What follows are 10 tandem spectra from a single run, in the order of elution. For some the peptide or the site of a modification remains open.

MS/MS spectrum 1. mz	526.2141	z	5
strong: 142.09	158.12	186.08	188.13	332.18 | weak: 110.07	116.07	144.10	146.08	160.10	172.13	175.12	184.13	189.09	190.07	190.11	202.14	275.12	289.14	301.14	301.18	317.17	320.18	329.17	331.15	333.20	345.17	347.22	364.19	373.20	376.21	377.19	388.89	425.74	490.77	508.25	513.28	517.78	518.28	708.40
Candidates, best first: no confident match

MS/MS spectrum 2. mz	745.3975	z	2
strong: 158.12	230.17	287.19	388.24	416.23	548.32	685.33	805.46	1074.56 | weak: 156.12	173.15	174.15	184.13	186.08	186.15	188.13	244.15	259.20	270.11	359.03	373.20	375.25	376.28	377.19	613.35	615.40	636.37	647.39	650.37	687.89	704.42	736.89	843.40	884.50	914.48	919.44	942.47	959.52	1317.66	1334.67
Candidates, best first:
1. (+229.16)-GEPGDTGVK(+229.16)GD: 0.99
Calculated mass: 1488.7826 Da; Mass error: -1.4 ppm; Explained intensity: 73%; Bonds covered: 7 of 10; From protein: Collagen alpha-1(I) chain (Col1a1, P11087); Organism: Mus musculus; Specificity: one end was not made by the enzyme
Fragment ions:
* 230.17 = intact tag
* 259.20 = a1
* 270.11 = PGD internal
* 287.19 = b1
* 388.24 = a2
* 416.23 = b2
* 548.32 = y3
* 615.40 = TGVK(+229.16) internal
* 647.39 = y4
* 650.37 = b9^2+
* 685.33 = b5
* 704.42 = y5
* 736.89 = prec-17^2+
* 805.46 = y6
* 843.40 = b7
* 914.48 = a8
* 942.47 = b8
* 1074.56 = y9

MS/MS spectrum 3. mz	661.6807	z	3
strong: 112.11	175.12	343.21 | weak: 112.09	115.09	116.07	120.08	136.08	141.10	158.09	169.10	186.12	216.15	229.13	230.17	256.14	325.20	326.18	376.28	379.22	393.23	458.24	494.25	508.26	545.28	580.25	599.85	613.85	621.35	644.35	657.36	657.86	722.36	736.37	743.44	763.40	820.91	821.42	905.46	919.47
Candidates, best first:
1. (+229.16)-YDVDFK(+229.16)SPDDPAR: 0.75
Fragment ions:
* 112.09 = immonium R-17
* 120.08 = immonium F
* 136.08 = immonium Y
* 141.10 = PA-28 internal
* 158.09 = y1-17
* 169.10 = PA internal
* 175.12 = y1
* 229.13 = y2-17
* 230.17 = intact tag
* 325.20 = y3-18
* 326.18 = y3-17
* 343.21 = y3
* 393.23 = b1
* 458.24 = y4
* 508.26 = b2
* 613.85 = b6^2+
* 657.36 = b7^2+
* 657.86 = b7^2+ M+1
* 722.36 = b4
* 763.40 = b9^2+
* 820.91 = b10^2+
* 821.42 = b10^2+ M+1

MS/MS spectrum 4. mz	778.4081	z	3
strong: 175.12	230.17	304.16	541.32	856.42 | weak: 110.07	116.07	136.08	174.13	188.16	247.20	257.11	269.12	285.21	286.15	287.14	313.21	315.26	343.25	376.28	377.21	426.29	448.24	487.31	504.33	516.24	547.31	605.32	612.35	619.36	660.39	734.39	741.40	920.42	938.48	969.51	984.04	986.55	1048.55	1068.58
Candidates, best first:
1. (+229.16)-M(+15.99)LDAEDIVNTP(+15.99)K(+229.16)PDER: 0.40
Fragment ions:
* 175.12 = y1
* 230.17 = intact tag
* 286.15 = y2-18
* 287.14 = y2-17
* 304.16 = y2
* 377.21 = b1
* 426.29 = b2-64
* 516.24 = y4
* 541.32 = b3-64
* 605.32 = b3
* 612.35 = b4-64
* 741.40 = b5-64
* 856.42 = b6-64
* 920.42 = b6
* 969.51 = b7-64
* 986.55 = y6
* 1068.58 = b8-64

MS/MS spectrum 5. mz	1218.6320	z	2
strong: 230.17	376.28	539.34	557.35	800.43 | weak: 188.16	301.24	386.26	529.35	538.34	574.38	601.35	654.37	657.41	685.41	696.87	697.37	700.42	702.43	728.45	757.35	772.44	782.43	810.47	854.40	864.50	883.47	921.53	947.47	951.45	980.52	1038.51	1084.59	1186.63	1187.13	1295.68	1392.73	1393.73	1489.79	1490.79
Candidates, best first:
1. (+229.16)-VK(+100.02)QDM(+15.99)PPPGGYGPIDYK(+229.16): 0.90
Calculated mass: 2435.2448 Da; Mass error: +1.9 ppm; Explained intensity: 86%; Bonds covered: 12 of 16; From protein: NADH dehydrogenase [ubiquinone] 1 alpha subcomplex subunit 13 (Ndufa13, Q9ERS2); Organism: Mus musculus
Fragment ions:
* 230.17 = intact tag
* 301.24 = a1
* 376.28 = y1
* 529.35 = a2
* 539.34 = y2
* 557.35 = b2
* 654.37 = y3
* 657.41 = a3
* 685.41 = b3
* 696.87 = y11^2+
* 697.37 = y11^2+ M+1
* 772.44 = a4
* 782.43 = b4-18
* 800.43 = b4
* 864.50 = y5
* 883.47 = b5-64
* 921.53 = y6
* 947.47 = b5
* 980.52 = b6-64
* 1084.59 = y7
* 1186.63 = prec-64^2+
* 1295.68 = y10
* 1392.73 = y11
* 1393.73 = y11 M+1
* 1489.79 = y12
* 1490.79 = y12 M+1

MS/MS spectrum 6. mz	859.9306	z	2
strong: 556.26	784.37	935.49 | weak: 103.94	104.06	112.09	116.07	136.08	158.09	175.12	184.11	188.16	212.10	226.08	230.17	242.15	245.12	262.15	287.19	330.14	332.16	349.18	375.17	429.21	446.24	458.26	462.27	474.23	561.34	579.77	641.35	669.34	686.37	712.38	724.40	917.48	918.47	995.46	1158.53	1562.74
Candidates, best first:
1. (+229.16)-GGDD(-18.01)LDPNYVLSSR: 0.45
2. (+229.16)-GGD(-18.01)DLDPNYVLSSR: 0.45
Localization is not certain.
Fragment ions under the best match:
* 112.09 = immonium R-17
* 136.08 = immonium Y
* 158.09 = y1-17
* 175.12 = y1
* 184.11 = PN-28 internal
* 212.10 = PN internal
* 230.17 = intact tag
* 245.12 = y2-17
* 262.15 = y2
* 287.19 = b1
* 332.16 = y3-17
* 349.18 = y3
* 375.17 = PNY internal
* 462.27 = y4
* 474.23 = PNYV internal
* 556.26 = b4
* 561.34 = y5
* 641.35 = a5
* 669.34 = b5
* 724.40 = y6
* 784.37 = b6
* 917.48 = y8-18
* 918.47 = y8-17
* 935.49 = y8
* 995.46 = b8
* 1158.53 = b9

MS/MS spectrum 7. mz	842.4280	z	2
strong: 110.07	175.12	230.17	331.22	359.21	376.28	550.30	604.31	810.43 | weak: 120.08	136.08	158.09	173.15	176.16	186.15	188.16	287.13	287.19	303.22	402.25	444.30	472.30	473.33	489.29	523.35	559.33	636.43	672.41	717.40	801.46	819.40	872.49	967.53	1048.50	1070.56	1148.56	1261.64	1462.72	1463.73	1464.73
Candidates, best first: none found

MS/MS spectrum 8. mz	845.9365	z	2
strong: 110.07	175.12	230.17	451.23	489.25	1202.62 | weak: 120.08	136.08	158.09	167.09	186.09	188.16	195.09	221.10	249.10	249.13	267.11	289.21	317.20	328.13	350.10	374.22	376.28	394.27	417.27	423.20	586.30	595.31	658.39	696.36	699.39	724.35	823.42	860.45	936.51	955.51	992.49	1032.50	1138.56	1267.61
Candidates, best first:
1. (+229.16)-SGDPIANAVADM(+31.99)LR: 0.90
Calculated mass: 1689.8559 Da; Mass error: +1.5 ppm; Explained intensity: 51%; Bonds covered: 8 of 13; From protein: Tropomodulin-4 (Tmod4, Q9JLH8); Organism: Mus musculus
Fragment ions:
* 158.09 = y1-17
* 175.12 = y1
* 186.09 = AN internal
* 230.17 = intact tag
* 289.21 = a1
* 317.20 = b1
* 350.10 = ADM(+31.99) internal
* 374.22 = b2
* 451.23 = y3
* 489.25 = b3
* 586.30 = b4
* 699.39 = b5
* 955.51 = b8
* 992.49 = y9
* 1202.62 = y11

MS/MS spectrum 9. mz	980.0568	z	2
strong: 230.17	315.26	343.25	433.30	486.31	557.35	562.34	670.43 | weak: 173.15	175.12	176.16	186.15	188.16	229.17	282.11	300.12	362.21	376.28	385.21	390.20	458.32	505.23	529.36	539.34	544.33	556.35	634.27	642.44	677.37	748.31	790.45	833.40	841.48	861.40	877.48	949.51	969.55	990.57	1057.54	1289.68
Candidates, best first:
1. (+229.16)-IE(+14.02)ALPSDISIDEGK(+229.16): 0.90
Calculated mass: 1958.0978 Da; Mass error: +0.7 ppm; Explained intensity: 85%; Bonds covered: 11 of 13; From protein: Titin (Ttn, A2ASS6); Organism: Mus musculus
Fragment ions:
* 230.17 = intact tag
* 282.11 = PSD-18 internal
* 300.12 = PSD internal
* 315.26 = a1
* 343.25 = b1
* 376.28 = y1
* 433.30 = y2
* 458.32 = a2
* 486.31 = b2
* 529.36 = a3
* 539.34 = b3-18
* 544.33 = y3-18
* 557.35 = b3
* 562.34 = y3
* 642.44 = a4
* 670.43 = b4
* 677.37 = y4
* 790.45 = y5
* 877.48 = y6
* 969.55 = b7
* 990.57 = y7
* 1289.68 = y10

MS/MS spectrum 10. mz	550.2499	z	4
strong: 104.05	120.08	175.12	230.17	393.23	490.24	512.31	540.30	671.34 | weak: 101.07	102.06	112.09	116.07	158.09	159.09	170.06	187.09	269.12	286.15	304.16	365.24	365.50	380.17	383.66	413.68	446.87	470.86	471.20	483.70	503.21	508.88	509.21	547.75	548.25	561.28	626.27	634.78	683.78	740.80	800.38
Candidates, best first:
1. (+229.16)-YFMEQTVEDNLAWER, carrying a calcium ion in place of two protons (+37.947 Da) at an undetermined site: 0.90
From protein: Myomesin 2 (Myom2, Q14BI5); Organism: Mus musculus
Fragment ions:
* 101.07 = immonium Q
* 102.06 = immonium E
* 104.05 = immonium M
* 112.09 = immonium R-17
* 120.08 = immonium F
* 158.09 = y1-17
* 159.09 = immonium W
* 175.12 = y1
* 230.17 = intact tag
* 286.15 = y2-18
* 304.16 = y2
* 365.24 = a1
* 393.23 = b1
* 471.20 = y7^2+
* 490.24 = y3
* 512.31 = a2
* 540.30 = b2
* 561.28 = y4
* 671.34 = b3
* 800.38 = b4

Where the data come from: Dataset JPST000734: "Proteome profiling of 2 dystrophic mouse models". Sample organism: Mus musculus. Experimental condition: strain: C57BL/6 background; material: tibialis anterior muscle; health: mixed: healthy and Duchenne muscular dystrophy models; time: 16 weeks of age; multiplexed genotypes: wild type, mdx, mdx52 (3 mice each); fraction: IEF fraction 20. The enzyme used for digestion was trypsin. Which instrument and fragmentation? Q Exactive and HCD.